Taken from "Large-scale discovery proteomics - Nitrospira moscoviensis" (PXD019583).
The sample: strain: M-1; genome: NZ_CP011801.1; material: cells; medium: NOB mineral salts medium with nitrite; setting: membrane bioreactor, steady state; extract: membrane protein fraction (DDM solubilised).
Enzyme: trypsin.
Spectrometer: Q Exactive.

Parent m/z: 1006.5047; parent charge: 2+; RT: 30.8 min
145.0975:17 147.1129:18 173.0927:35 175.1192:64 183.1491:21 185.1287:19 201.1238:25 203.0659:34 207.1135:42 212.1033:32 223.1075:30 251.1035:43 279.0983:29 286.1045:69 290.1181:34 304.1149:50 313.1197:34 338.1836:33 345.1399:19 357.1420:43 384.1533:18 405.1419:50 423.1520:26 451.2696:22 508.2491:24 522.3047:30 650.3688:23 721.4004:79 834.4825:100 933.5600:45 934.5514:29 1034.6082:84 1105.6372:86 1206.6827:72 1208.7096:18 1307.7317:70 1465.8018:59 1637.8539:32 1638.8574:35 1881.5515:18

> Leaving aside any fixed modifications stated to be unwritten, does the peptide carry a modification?
No, none.

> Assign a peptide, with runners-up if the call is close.
SDTAGDGTTTATVLAQAIYR
Conf.: 0.99

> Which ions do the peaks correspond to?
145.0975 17 internal TA-CO
147.1129 18 unknown
173.0927 35 internal TA
175.1192 64 y1
183.1491 21 unknown
185.1287 19 internal LA
201.1238 25 internal TV
203.0659 34 b2
207.1135 42 unknown
212.1033 32 unknown
223.1075 30 unknown
251.1035 43 unknown
279.0983 29 unknown
286.1045 69 b3-H2O
290.1181 34 unknown
304.1149 50 b3
313.1197 34 unknown
338.1836 33 y2
345.1399 19 internal DTAG
357.1420 43 b4-H2O
384.1533 18 unknown
405.1419 50 unknown
423.1520 26 unknown
451.2696 22 y3
508.2491 24 unknown
522.3047 30 y4
650.3688 23 y5
721.4004 79 y6
834.4825 100 y7
933.5600 45 y8
934.5514 29 unknown
1034.6082 84 y9
1105.6372 86 y10
1206.6827 72 y11
1208.7096 18 unknown
1307.7317 70 y12
1465.8018 59 y14
1637.8539 32 y16
1638.8574 35 y16 isotope
1881.5515 18 unknown

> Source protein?
Chaperonin GroEL (groEL, A0A0K2G9S5), residues 81 to 100.

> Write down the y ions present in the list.
y1, y2, y3, y4, y5, y6, y7, y8, y9, y10, y11, y12, y14 and y16.

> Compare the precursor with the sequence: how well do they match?
The expected m/z is 1006.5002, making the error +4.5 ppm.